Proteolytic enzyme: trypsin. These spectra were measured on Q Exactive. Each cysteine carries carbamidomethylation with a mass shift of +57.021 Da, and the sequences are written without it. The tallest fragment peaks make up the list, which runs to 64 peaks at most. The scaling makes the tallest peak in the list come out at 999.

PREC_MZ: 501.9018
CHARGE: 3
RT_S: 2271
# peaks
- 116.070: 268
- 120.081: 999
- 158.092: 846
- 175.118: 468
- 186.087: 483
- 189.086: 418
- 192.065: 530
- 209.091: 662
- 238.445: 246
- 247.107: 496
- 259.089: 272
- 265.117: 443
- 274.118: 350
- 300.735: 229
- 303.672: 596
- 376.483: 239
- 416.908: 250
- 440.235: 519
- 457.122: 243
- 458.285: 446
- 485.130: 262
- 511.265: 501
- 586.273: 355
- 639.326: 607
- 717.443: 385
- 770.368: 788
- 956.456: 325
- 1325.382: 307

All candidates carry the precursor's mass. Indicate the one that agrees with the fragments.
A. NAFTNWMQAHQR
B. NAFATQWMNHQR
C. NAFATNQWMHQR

A fits best. For the b and y ions, the match counts are 8 for A, 4 for B and 4 for C.

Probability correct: 0.99
Peak labels:
175.118: y1
440.235: y3
511.265: y4
639.326: y5
770.368: y6
956.456: y7
586.273: y9^2
186.087: b2
158.092: a2
120.081: imm(F)